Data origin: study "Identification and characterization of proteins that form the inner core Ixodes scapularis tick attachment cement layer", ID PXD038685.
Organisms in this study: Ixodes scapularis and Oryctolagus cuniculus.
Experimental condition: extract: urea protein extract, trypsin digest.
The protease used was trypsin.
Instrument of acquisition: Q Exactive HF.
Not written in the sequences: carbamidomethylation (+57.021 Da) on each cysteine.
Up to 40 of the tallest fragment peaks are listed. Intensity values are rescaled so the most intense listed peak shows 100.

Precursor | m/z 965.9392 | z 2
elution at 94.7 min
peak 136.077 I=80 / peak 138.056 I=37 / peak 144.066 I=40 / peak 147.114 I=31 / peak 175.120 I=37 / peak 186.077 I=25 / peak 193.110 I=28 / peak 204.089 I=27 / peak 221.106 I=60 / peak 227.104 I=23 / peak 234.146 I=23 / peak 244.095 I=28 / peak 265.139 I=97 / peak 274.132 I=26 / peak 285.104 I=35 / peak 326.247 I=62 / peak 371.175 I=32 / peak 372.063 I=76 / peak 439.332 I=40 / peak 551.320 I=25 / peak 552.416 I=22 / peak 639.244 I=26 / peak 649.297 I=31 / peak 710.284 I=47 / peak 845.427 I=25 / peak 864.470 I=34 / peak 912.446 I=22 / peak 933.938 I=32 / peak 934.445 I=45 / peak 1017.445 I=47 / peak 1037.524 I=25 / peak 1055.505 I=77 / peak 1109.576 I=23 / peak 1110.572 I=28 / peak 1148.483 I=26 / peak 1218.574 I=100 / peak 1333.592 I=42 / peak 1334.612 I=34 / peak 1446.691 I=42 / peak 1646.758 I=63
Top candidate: HM[Oxidation]AELDYPCYFEIAR (0.90)
Mods: oxidation on M2
Formula: C86H123N21O26S2
Precursor error: +12.9 ppm
Bond coverage: 6 of 14
Order taken from the database: H1-M2, A3-E4, P8-A14
Peak identities: 175.120 y(1), 1055.505 y(8), 1218.574 y(9), 1333.592 y(10), 1446.691 y(11), 1646.758 y(13), 285.104 b(2), 221.106 b(2)-CH4SO, 649.297 b(6)-CH4SO, 933.938 precursor-CH4SO²⁺, 136.077 immonium Y, 934.445 precursor-CH4SO²⁺ iso1